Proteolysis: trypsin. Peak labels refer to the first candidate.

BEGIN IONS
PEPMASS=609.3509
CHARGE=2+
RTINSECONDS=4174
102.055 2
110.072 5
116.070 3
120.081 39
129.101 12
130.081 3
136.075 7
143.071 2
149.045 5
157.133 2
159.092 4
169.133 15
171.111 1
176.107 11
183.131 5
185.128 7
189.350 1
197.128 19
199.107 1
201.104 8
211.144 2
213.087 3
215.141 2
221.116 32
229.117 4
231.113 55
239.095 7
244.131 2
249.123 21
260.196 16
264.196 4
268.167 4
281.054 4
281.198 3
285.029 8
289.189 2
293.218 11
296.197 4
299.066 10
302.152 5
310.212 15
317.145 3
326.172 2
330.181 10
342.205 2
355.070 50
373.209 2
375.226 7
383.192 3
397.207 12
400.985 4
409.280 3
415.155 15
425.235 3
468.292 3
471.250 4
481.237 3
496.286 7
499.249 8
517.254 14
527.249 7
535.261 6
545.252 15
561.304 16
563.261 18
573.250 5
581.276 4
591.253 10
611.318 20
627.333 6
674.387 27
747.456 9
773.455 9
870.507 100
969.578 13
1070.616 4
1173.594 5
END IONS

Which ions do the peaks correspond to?
- y(2), 260.196
- y(3), 375.226
- y(4), 561.304
- y(5), 674.387
- y(6), 773.455
- y(7), 870.507
- y(8), 969.578
- y(9), 1070.616
- b(2), 249.123
- y(1)-H2O, 129.101
- b(2)-H2O, 231.113
- b(3)-H2O, 330.181
- int(VP-CO), 169.133
- int(VP), 197.128
- int(DL), 229.117
- int(VPV), 296.197
- int(PVL), 310.212
- int(VPVL), 409.280
- int(PVLWD), 611.318
- imm(F), 120.081
- imm(W), 159.092

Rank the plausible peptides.
FTVPVLWDLK
Probability correct: 99%
Runners-up: none found

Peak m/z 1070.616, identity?
The m/z 1070.616 peak is y(9), meaning the last 9 residues (TVPVLWDLK), charge 1+.